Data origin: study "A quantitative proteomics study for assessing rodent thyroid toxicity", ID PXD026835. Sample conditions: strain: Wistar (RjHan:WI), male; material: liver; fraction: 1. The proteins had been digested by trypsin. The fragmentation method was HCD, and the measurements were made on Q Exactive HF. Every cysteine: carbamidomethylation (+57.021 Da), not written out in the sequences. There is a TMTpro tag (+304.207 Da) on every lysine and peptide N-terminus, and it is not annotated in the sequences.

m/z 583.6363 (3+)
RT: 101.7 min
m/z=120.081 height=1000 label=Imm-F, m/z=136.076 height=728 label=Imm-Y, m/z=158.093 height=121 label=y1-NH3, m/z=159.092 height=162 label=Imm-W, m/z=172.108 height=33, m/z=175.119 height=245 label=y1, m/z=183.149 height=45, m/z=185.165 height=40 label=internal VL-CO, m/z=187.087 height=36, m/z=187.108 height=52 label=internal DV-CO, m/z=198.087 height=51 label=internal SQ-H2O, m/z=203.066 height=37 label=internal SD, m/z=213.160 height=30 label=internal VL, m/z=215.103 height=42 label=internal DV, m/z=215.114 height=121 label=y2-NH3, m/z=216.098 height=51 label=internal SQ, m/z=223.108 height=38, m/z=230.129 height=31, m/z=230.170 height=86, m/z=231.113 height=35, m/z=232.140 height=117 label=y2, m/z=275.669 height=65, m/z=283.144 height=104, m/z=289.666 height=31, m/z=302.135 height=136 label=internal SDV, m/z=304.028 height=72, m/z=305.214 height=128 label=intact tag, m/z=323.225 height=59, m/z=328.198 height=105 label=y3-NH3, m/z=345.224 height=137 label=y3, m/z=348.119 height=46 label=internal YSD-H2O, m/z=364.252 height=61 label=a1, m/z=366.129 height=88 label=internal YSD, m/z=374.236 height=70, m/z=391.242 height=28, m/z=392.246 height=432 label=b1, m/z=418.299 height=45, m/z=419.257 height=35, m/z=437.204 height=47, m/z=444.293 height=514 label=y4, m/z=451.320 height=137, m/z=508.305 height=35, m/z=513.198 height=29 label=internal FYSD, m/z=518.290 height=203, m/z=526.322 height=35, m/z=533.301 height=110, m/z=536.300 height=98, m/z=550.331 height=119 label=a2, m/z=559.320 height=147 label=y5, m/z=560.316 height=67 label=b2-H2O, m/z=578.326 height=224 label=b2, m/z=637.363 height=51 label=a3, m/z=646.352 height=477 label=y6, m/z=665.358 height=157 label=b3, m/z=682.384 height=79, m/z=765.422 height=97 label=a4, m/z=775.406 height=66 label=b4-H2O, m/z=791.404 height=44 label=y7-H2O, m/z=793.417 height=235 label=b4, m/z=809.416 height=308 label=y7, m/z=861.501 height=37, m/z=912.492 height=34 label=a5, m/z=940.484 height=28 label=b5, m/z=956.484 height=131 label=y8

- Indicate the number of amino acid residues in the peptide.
  Number of residues: 12.

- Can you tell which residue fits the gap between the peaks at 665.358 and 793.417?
  Between the peaks lies a gap of 128.059, matching glutamine (Q), for which the residue mass is 128.059.

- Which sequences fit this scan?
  {"SWSQFYSDVLGR": "99%"}

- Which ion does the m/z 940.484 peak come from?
  m/z 940.484, ion b5, the first 5 residues (SWSQF), charge 1+.

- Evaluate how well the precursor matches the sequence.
  The m/z calculates to 583.6358, so the error is +0.9 ppm.

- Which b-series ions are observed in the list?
  b1, b2, b3, b4 and b5.

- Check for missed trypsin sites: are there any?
  Zero.